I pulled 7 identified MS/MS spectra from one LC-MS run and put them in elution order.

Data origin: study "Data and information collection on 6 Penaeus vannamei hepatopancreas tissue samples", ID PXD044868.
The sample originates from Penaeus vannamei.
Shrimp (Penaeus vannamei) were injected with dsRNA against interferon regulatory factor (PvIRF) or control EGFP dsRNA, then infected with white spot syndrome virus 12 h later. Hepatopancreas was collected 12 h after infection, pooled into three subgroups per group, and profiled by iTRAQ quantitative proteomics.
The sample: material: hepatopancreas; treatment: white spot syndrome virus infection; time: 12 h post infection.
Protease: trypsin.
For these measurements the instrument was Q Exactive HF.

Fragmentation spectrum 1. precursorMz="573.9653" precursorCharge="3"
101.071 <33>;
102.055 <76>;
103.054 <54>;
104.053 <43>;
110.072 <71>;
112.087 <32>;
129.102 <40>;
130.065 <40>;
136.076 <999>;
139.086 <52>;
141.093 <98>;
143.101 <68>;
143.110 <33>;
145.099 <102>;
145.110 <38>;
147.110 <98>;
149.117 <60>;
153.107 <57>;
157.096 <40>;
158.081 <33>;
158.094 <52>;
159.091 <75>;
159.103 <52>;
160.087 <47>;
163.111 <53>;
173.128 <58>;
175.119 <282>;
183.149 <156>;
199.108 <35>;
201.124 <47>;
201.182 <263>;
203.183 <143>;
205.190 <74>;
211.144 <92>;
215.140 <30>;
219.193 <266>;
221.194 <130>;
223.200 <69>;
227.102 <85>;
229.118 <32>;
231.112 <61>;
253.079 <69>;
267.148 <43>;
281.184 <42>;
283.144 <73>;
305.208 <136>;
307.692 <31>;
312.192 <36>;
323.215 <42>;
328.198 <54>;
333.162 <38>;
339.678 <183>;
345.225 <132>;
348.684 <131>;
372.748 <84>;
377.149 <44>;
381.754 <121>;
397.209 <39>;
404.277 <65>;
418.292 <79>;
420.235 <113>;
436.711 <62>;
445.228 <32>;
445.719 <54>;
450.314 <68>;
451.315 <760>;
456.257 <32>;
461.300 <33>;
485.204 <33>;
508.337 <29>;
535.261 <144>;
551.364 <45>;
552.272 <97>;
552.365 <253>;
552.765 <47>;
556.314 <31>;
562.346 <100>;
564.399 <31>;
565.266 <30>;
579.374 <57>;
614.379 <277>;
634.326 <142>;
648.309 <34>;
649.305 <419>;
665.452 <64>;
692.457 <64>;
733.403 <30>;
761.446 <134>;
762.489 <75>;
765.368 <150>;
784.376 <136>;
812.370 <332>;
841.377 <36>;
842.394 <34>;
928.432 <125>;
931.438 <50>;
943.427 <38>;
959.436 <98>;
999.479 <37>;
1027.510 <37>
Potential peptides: {"[+304.2054]-DN[+0.9840]NYFFYK[+304.2054]": 0.95}
Backbone bonds with an ion: 7 of 7
Fragment assignments: 136.076 Imm-Y, 451.315 y1, 649.305 b3, 812.370 b4, 614.379 y2, 535.261 b2, 784.376 a4, 761.446 y3, 420.235 b1, 959.436 b5, 931.438 a5, 307.692 y2(2+)

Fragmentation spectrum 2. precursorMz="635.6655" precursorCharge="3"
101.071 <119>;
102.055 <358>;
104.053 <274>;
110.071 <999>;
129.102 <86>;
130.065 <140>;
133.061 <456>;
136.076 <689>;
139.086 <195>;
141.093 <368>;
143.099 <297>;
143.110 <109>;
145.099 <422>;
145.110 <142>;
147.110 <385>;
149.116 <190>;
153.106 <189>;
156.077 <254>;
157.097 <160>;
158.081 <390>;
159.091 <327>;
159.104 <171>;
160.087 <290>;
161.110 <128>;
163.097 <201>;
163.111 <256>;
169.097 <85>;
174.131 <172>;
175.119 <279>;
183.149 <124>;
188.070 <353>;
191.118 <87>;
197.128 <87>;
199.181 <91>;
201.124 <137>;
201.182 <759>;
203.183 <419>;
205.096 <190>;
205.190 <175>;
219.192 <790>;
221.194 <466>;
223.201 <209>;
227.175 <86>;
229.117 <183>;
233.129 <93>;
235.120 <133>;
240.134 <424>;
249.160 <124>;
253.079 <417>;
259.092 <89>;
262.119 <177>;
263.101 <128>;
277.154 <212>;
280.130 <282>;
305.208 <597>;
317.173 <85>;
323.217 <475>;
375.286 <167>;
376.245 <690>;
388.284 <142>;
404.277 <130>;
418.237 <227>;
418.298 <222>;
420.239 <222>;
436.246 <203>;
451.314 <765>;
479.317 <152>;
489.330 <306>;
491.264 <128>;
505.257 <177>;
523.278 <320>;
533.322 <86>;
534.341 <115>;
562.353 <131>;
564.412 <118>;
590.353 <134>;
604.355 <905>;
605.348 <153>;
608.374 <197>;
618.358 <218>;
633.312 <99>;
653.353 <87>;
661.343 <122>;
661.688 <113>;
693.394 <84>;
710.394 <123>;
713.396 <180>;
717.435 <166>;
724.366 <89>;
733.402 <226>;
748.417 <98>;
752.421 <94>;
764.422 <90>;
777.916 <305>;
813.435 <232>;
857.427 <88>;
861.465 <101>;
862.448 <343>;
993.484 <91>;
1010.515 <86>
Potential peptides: {"[+304.2054]-ALDEEMK[+304.2054]EAFN": 0.99}
Backbone bonds with an ion: 10 of 10
Fragment assignments: 604.355 b3, 376.245 b1, 133.061 y1, 102.055 Imm-E, 862.448 b5, 489.330 b2, 777.916 b8(2+), 280.130 y2, 104.053 Imm-M, 813.435 b9(2+), 733.402 b4, 713.396 b7(2+), 262.119 y2-H2O, 263.101 y2-NH3, 993.484 b6

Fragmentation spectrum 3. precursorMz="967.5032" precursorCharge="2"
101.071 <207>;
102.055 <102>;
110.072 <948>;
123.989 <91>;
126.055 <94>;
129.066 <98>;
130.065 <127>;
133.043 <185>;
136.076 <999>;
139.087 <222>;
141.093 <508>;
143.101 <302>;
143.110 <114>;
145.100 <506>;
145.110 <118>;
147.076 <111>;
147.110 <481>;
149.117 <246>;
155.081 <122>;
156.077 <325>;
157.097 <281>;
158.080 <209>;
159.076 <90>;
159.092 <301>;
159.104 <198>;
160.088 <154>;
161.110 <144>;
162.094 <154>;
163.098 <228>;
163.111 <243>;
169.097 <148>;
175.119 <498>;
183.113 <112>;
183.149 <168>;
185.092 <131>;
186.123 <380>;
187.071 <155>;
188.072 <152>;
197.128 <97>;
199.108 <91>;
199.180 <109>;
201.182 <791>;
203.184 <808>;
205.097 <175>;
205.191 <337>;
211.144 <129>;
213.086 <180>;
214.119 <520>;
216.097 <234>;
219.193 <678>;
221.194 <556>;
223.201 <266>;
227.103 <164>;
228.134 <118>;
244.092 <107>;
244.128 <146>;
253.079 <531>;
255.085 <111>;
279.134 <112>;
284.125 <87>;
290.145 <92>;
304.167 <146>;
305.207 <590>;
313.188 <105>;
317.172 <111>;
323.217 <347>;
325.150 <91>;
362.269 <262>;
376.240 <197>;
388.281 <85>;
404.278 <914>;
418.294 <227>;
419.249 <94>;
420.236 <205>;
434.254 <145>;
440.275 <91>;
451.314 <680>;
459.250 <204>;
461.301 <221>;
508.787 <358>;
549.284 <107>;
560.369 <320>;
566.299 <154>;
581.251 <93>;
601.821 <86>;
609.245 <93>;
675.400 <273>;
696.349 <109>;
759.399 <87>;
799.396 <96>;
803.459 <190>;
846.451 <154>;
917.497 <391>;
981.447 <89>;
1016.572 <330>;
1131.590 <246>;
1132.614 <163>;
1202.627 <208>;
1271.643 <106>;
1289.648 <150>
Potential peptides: {"[+304.2054]-VGVDQNVDASQVNVW": 0.99}
Backbone bonds with an ion: 12 of 14
Fragment assignments: 404.278 b1, 917.497 b6, 1016.572 b7, 560.369 b3, 159.092 Imm-W, 675.400 b4, 1131.590 b8, 461.301 b2, 1202.627 b9, 101.071 Imm-Q, 803.459 b5, 205.097 y1, 1289.648 b10, 304.167 y2, 1271.643 b10-H2O

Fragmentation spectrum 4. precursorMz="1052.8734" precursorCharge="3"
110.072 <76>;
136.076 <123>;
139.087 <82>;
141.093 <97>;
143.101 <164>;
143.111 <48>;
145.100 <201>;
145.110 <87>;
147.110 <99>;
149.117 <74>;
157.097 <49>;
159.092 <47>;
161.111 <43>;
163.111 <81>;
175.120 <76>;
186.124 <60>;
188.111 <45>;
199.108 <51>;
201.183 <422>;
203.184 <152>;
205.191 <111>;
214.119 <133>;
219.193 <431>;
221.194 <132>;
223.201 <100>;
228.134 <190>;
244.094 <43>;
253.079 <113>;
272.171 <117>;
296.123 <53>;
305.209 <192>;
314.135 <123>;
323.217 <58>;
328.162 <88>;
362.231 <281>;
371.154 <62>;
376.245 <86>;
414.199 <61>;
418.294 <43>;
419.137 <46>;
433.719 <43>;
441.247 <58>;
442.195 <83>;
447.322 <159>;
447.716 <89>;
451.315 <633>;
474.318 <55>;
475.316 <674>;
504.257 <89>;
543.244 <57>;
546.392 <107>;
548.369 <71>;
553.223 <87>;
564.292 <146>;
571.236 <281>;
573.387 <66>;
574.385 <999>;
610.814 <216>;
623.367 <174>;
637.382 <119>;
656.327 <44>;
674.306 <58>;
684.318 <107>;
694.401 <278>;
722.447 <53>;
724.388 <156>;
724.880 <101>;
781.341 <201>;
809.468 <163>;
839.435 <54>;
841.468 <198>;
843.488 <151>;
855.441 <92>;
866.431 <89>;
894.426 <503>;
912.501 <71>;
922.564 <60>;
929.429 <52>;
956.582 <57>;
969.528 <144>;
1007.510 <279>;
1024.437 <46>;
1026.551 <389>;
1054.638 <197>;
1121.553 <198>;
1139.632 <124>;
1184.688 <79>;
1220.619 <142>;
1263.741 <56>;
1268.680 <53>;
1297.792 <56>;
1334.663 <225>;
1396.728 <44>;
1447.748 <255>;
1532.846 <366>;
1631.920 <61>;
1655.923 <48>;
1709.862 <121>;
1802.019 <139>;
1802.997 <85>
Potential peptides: {"[+304.2054]-GSDC[+57.0215]GIINVNIPTN[+0.9840]GAEIGGAFGGEK[+304.2054]": 0.90}
Backbone bonds with an ion: 19 of 25
Fragment assignments: 451.315 y1, 894.426 b6, 1026.551 y8, 362.231 b1, 571.236 internal-PTN[+0.9840]GAE, 1007.510 b7, 694.401 y4, 1447.748 b11, 1334.663 b10, 781.341 b5, 1121.553 b8, 841.468 y5, 228.134 internal-IGG, 564.292 b3, 969.528 y7, 1220.619 b9, 1139.632 y9, 314.135 internal-PTN[+0.9840], 1709.862 y15, 637.382 y3, 855.441 y15(2+), 866.431 a6, 328.162 internal-NVN, 442.195 internal-PTN[+0.9840]GA, 912.501 y6, 371.154 internal-PTN[+0.9840]G, 441.247 internal-INVN, 296.123 internal-PTN[+0.9840]-H2O, 1268.680 y10, 1396.728 y12, 244.094 internal-N[+0.9840]GA

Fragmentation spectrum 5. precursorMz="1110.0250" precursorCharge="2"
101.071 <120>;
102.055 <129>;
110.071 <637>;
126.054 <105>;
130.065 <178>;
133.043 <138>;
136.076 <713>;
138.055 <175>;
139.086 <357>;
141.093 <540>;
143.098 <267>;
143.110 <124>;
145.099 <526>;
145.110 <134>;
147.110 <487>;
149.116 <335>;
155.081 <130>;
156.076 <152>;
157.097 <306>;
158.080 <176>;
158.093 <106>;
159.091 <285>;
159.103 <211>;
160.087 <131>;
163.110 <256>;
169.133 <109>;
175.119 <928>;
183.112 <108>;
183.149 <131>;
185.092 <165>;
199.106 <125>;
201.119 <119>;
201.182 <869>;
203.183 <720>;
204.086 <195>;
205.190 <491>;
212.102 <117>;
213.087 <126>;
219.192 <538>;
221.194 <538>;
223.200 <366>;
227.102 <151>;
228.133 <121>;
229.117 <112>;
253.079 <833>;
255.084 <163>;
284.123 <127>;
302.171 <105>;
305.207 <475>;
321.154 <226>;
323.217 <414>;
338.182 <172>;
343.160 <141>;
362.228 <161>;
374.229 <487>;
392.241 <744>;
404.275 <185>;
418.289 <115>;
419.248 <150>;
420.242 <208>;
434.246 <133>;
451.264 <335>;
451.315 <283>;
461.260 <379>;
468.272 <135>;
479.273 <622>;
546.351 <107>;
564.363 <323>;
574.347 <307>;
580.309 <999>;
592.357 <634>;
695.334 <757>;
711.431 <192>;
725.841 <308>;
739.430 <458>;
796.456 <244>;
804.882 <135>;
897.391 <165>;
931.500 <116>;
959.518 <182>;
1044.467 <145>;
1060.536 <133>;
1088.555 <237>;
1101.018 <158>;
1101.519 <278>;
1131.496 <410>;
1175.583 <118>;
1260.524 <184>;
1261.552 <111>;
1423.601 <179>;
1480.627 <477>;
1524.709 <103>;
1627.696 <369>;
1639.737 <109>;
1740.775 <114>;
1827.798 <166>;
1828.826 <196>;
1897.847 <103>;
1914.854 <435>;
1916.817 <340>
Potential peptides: {"[+304.2054]-SSLFGYESFSDDELYR": 0.99}
Backbone bonds with an ion: 14 of 15
Fragment assignments: 580.309 y4, 175.119 y1, 695.334 y5, 392.241 b1, 136.076 Imm-Y, 592.357 b3, 479.273 b2, 1480.627 y12, 739.430 b4, 1131.496 y9, 461.260 b2-H2O, 1627.696 y13, 451.264 y3, 564.363 a3, 574.347 b3-H2O, 1101.519 prec-NH3(2+), 796.456 b5, 1088.555 b7, 321.154 y2-NH3, 711.431 a4, 1260.524 y10, 959.518 b6, 1423.601 y11, 338.182 y2, 1827.798 y15, 897.391 y7, 1101.018 prec-H2O(2+), 1044.467 y8, 434.246 y3-NH3, 102.055 Imm-E, 1175.583 b8, 1740.775 y14, 1639.737 b12, 158.093 y1-NH3, 1524.709 b11

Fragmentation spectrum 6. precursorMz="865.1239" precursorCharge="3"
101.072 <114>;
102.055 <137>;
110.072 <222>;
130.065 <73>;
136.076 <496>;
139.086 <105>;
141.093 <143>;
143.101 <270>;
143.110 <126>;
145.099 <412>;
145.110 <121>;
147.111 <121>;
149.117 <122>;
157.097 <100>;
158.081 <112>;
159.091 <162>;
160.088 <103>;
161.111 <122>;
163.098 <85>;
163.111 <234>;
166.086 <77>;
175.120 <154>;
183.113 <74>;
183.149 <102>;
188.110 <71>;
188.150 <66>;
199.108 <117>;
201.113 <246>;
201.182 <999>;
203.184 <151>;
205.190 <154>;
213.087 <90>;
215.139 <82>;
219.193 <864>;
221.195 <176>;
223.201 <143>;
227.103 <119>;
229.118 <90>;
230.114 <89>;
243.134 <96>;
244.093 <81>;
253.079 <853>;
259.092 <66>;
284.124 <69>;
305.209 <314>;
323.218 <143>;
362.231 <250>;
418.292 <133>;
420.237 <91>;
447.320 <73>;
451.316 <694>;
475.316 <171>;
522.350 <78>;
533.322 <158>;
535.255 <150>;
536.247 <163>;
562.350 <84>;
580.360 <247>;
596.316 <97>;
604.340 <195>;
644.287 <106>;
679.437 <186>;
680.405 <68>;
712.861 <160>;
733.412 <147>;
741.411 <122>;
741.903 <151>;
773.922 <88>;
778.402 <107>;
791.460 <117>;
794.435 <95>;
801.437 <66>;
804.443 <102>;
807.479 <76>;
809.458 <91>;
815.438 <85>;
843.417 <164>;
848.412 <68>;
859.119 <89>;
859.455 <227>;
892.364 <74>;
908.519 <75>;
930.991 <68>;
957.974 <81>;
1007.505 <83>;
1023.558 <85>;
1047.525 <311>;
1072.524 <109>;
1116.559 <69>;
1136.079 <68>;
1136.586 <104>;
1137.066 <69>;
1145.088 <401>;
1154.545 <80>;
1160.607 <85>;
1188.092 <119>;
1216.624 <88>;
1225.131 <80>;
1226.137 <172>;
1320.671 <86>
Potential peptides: {"[+304.2054]-GLEEAQDILEFNTQVEK[+304.2054] + a sodium ion in place of a proton (+21.982 Da) (site open)": 0.90}
Fragment assignments: 451.316 y1, 1047.525 b7, 362.231 b1, 580.360 y2, 859.455 prec-NH3(3+), 679.437 y3, 475.316 b2, 733.412 b4, 102.055 Imm-E, 101.072 Imm-Q, 804.443 b5, 859.119 prec-H2O(3+), 773.922 y10(2+), 1320.671 y8, 1160.607 b8, 562.350 y2-H2O, 807.479 y4, 908.519 y5, 447.320 a2, 1116.559 y16(2+), 930.991 y13(2+)

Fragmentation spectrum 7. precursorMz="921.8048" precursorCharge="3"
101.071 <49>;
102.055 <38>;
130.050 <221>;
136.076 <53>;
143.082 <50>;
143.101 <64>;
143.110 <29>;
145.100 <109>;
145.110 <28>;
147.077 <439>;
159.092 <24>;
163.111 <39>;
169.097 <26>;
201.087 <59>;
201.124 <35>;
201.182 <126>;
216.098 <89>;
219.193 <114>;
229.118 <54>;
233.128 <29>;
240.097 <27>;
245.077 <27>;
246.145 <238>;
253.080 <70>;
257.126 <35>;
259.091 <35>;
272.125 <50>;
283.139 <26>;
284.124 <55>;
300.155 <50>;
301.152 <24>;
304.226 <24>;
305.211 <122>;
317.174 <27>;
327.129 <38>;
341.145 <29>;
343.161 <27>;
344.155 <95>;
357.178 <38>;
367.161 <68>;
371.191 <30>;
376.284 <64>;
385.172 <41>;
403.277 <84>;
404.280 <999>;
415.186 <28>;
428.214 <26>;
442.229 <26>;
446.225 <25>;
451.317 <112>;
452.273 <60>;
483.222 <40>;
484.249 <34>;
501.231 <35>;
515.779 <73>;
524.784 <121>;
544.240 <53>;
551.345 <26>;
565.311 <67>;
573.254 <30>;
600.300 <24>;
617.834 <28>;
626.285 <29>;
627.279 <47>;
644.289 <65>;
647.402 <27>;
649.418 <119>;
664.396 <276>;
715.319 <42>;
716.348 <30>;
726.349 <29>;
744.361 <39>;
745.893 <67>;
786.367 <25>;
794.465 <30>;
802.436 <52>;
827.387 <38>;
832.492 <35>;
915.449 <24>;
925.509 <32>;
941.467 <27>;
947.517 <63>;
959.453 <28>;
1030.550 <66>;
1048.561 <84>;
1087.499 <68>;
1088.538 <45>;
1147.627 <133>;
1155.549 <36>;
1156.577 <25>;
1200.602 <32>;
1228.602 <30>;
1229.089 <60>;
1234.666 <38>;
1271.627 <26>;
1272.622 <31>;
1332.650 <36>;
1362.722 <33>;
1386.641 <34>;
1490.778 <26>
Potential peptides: {"[+304.2054]-VPYPADTVSQQIADVESAAAAEVQ": 0.99}
Backbone bonds with an ion: 12 of 23
Fragment assignments: 404.280 b1, 147.077 y1, 664.396 b3, 246.145 y2, 130.050 y1-NH3, 1147.627 b8, 305.211 tag ion, 344.155 internal-SQQ, 216.098 internal-SQ, 1048.561 b7, 1030.550 b7-H2O, 376.284 a1, 947.517 b6, 201.087 internal-AE, 284.124 internal-PAD, 229.118 y2-NH3, 544.240 internal-PYPAD, 136.076 Imm-Y, 272.125 internal-AAE, 143.082 internal-AA, 300.155 internal-IAD, 101.071 Imm-Q, 385.172 internal-PADT, 357.178 y3-H2O, 1234.666 b9, 102.055 Imm-E, 832.492 b5, 201.124 internal-TV, 257.126 internal-QQ, 1362.722 b10, 371.191 internal-AAEV, 343.161 internal-AAAE, 1490.778 b11, 428.214 y4-H2O, 169.097 internal-PA, 446.225 y4, 301.152 internal-SAAA